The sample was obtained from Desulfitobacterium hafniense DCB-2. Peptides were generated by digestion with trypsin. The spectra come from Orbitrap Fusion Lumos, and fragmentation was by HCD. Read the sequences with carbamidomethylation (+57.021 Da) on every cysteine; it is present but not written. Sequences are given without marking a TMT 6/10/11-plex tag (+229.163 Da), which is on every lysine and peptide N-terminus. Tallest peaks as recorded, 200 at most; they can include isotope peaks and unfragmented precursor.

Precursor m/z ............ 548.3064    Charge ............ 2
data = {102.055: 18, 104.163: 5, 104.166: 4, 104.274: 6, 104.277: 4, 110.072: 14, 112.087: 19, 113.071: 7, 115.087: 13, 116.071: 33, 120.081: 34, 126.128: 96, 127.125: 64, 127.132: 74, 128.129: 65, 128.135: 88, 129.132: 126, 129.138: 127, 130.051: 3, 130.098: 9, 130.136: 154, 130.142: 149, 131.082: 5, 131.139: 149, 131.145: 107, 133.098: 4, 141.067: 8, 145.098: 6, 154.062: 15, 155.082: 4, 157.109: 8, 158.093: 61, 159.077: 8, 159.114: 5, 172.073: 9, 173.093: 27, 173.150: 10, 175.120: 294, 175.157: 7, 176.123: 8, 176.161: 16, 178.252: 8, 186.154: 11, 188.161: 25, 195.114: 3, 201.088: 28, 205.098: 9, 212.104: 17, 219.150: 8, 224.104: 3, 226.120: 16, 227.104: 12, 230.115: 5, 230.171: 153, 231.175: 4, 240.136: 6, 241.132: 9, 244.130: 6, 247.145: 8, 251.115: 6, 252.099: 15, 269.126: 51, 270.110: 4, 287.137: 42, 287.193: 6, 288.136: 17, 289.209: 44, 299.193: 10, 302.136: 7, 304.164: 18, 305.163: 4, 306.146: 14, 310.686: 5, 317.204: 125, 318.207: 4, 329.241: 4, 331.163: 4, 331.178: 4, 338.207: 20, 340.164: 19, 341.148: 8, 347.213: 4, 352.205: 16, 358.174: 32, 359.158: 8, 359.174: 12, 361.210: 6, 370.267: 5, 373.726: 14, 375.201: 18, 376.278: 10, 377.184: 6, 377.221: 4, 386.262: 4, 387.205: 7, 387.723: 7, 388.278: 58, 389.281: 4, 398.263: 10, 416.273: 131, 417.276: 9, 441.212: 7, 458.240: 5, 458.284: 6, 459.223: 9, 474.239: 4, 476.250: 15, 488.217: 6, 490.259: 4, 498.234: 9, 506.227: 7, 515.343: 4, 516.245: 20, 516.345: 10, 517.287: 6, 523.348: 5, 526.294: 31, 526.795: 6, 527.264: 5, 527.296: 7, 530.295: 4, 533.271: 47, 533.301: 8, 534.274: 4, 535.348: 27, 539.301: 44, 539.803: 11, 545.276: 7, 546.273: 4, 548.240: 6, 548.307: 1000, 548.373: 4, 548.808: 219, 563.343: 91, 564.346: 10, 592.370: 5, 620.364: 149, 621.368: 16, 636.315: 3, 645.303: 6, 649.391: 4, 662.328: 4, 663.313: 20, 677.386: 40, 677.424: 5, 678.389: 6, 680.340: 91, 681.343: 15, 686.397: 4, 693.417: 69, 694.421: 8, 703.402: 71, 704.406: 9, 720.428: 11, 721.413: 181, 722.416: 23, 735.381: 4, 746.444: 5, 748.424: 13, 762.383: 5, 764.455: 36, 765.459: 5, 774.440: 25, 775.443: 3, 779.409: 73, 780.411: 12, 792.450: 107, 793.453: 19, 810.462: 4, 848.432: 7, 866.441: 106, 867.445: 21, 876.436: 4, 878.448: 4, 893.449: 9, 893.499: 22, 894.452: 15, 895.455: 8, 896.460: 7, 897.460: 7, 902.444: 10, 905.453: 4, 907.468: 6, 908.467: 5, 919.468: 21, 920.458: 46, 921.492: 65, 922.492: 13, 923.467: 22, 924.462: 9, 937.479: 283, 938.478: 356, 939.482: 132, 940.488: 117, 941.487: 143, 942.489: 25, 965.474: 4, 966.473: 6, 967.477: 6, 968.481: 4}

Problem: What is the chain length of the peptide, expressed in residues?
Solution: 8 residues.

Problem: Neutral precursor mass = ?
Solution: Using (m/z − 1.00728) × 2, the mass is 1094.598 Da.

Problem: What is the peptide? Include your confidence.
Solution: SVFGTAER
Probability correct: 0.99
Could also be: none close

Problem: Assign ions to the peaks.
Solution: 102.055 [Imm-E], 112.087 [Imm-R-NH3], 120.081 [Imm-F], 126.128 [tag reporter], 127.125 [tag reporter], 127.132 [tag reporter], 128.129 [tag reporter], 128.135 [tag reporter], 129.132 [tag reporter], 129.138 [tag reporter], 130.136 [tag reporter], 130.142 [tag reporter], 131.082 [int(GT-CO)], 131.139 [tag reporter], 131.145 [tag reporter], 141.067 [int(GT-H2O)], 145.098 [int(TA-CO)], 155.082 [int(TA-H2O)], 157.109 [y1-H2O], 158.093 [y1-NH3], 159.077 [int(GT)], 173.093 [int(TA)], 175.120 [y1], 176.123 [y1+i], 201.088 [int(AE)], 205.098 [int(FG)], 219.150 [int(VF-CO)], 230.115 [y4-NH3²⁺], 230.171 [whole tag], 231.175 [whole tag+i], 247.145 [int(VF)], 287.137 [y2-NH3], 288.136 [int(FGT-H2O)], 289.209 [a1], 302.136 [int(TAE)], 304.164 [y2], 306.146 [int(FGT)], 317.204 [b1], 318.207 [b1+i], 358.174 [y3-NH3], 359.158 [int(GTAE)], 359.174 [y3-NH3+i], 375.201 [y3], 377.184 [int(FGTA)], 388.278 [a2], 389.281 [a2+i], 398.263 [b2-H2O], 416.273 [b2], 417.276 [b2+i], 458.240 [y4-H2O], 459.223 [y4-NH3], 476.250 [y4], 516.245 [y5-NH3], 533.271 [y5], 534.274 [y5+i], 535.348 [a3], 539.301 [p-H2O²⁺], 539.803 [p-H2O²⁺+i], 548.307 [p²⁺], 548.808 [p²⁺+i], 563.343 [b3], 564.346 [b3+i], 592.370 [a4], 620.364 [b4], 621.368 [b4+i], 662.328 [y6-H2O], 663.313 [y6-NH3], 680.340 [y6], 681.343 [y6+i], 693.417 [a5], 694.421 [a5+i], 703.402 [b5-H2O], 704.406 [b5-H2O+i], 721.413 [b5], 722.416 [b5+i], 762.383 [y7-NH3], 764.455 [a6], 765.459 [a6+i], 774.440 [b6-H2O], 775.443 [b6-H2O+i], 779.409 [y7], 780.411 [y7+i], 792.450 [b6], 793.453 [b6+i], 893.499 [a7], 921.492 [b7], 922.492 [b7+i]

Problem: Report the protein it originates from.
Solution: Large ribosomal subunit protein uL18 (rplR, B8G1Y2), residues 21 to 28.

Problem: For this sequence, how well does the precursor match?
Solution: Calculated m/z: 548.3034; error: +5.4 ppm.

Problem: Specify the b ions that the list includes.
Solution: b1, b2, b3, b4, b5, b6 and b7.

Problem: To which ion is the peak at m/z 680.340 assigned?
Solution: The peak at m/z 680.340 is y6: the last 6 residues (FGTAER), charge 1+.